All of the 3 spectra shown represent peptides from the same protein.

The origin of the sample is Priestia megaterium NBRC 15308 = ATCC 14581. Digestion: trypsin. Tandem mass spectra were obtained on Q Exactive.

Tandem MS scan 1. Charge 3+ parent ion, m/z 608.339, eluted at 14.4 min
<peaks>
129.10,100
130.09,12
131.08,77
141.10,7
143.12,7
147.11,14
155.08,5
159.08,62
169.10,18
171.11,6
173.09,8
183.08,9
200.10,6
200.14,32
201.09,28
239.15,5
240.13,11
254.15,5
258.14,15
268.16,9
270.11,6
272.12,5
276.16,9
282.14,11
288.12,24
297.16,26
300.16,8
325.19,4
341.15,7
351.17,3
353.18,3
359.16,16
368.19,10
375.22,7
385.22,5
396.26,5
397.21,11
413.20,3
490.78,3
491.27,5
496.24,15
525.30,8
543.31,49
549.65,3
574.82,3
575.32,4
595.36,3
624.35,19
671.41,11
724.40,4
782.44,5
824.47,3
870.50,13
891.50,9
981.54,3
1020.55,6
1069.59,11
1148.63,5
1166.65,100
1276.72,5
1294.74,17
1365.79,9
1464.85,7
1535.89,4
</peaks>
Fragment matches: {"y1 +K": 147.11, "y2 +E": 276.16, "y3 +V": 375.22, "y5 +PA": 543.31, "y6 +K": 671.41, "y8 +AQ": 870.50, "y10 +AQ": 1069.59, "y11 +P": 1166.65, "y12 +K": 1294.74, "y13 +A": 1365.79, "y14 +V": 1464.85, "y15 +A": 1535.89, "b2 +SA": 159.08, "b3 +E": 288.12, "b4 +A": 359.16, "y1-H2O": 129.10, "y1-NH3": 130.09, "y2-H2O": 258.14, "y5-H2O": 525.30, "y7-NH3": 782.44, "y9-NH3": 981.54, "y9-H2O++": 490.78, "y9-NH3++": 491.27, "y11-H2O++": 574.82, "y11-NH3++": 575.32, "b3-H2O": 270.11, "b4-H2O": 341.15, "a2": 131.08, "int PA-CO": 141.10, "int AV-CO": 143.12, "int PA": 169.10, "int AV": 171.11, "int AE-CO": 173.09, "int AE-H2O": 183.08, "int AQ": 200.10, "int AK": 200.14, "int AE": 201.09, "int PAV": 268.16, "int AEA": 272.12, "int EAV-H2O": 282.14, "int PAQ": 297.16, "int EAV": 300.16, "int PAQA": 368.19, "int VAKP": 396.26, "int PAVE": 397.21, "int PAQAQK": 624.35}
Shortlist: {"SAEAVAKPAQAQKPAVEK": "confident, 99%"}

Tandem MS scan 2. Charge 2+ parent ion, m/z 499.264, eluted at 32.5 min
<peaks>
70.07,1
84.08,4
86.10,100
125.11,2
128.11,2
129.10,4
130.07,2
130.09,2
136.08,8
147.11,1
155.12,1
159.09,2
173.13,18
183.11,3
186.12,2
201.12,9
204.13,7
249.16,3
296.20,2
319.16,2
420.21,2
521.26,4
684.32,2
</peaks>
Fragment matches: {"y1 +K": 147.11, "y2 +G": 204.13, "y3 +D": 319.16, "y4 +T": 420.21, "y5 +T": 521.26, "y6 +Y": 684.32, "b2 +IS": 201.12, "y1-H2O": 129.10, "y1-NH3": 130.09, "y2-H2O": 186.12, "b2-H2O": 183.11, "b3-H2O": 296.20, "a2": 173.13, "K-NH3 immonium": 84.08, "L/I immonium": 86.10, "Y immonium": 136.08}
Shortlist: {"ISLYTTDGK": "confident, 99%"}

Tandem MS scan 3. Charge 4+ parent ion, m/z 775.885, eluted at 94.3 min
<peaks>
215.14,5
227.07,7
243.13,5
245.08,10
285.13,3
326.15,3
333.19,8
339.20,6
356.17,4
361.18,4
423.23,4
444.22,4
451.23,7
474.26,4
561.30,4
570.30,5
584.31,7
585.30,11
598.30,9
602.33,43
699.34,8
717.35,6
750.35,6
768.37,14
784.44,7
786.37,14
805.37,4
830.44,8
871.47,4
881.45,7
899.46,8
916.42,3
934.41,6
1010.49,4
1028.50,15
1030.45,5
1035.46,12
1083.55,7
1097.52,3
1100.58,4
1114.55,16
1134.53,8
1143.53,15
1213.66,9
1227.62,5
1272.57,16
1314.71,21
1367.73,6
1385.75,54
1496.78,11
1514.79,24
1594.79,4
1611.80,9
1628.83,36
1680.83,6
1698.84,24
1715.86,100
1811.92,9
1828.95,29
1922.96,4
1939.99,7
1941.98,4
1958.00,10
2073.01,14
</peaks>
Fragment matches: {"y3 +GER": 361.18, "y4 +L": 474.26, "y5 +Q": 602.33, "y6 +D": 717.35, "y7 +L": 830.44, "y9 +NR": 1100.58, "y10 +L": 1213.66, "y11 +T": 1314.71, "y12 +A": 1385.75, "y13 +E": 1514.79, "y14 +N": 1628.83, "y15 +S": 1715.86, "y16 +L": 1828.95, "y17 +E": 1958.00, "y18 +D": 2073.01, "b2 +IE": 243.13, "b4 +AH": 451.23, "b5 +F": 598.30, "b6 +T": 699.34, "b7 +S": 786.37, "b8 +L": 899.46, "b9 +E": 1028.50, "b10 +D": 1143.53, "b11 +E": 1272.57, "y5-H2O": 584.31, "y5-NH3": 585.30, "y9-NH3": 1083.55, "y12-H2O": 1367.73, "y13-H2O": 1496.78, "y14-NH3": 1611.80, "y15-NH3": 1698.84, "y16-NH3": 1811.92, "y17-H2O": 1939.99, "b7-H2O": 768.37, "b8-H2O": 881.45, "b9-H2O": 1010.49, "a2": 215.14, "a4": 423.23, "a5": 570.30, "a8": 871.47, "int ED-H2O": 227.07, "int ED": 245.08, "int HF": 285.13, "int AHF": 356.17}
Shortlist: {"IEAHFTSLEDELSNEATLNRLDQLGER": "confident, 99%"}
Looks chimeric with: VKQPLQSLSLVVTEEDVEWK (3+, m/z 776.42): y2 333.19, y4 561.30, y6 805.37, y7 934.41, y8 1035.46, y9 1134.53

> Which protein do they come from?
Processed acidic surface protein (BG04_80, A0A0B6APG9).

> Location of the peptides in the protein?
IEAHFTSLEDELSNEATLNRLDQLGER (179-205), ISLYTTDGK (272-280), SAEAVAKPAQAQKPAVEK (307-324).

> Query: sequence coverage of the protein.
14% coverage, from 54 of 377 residues.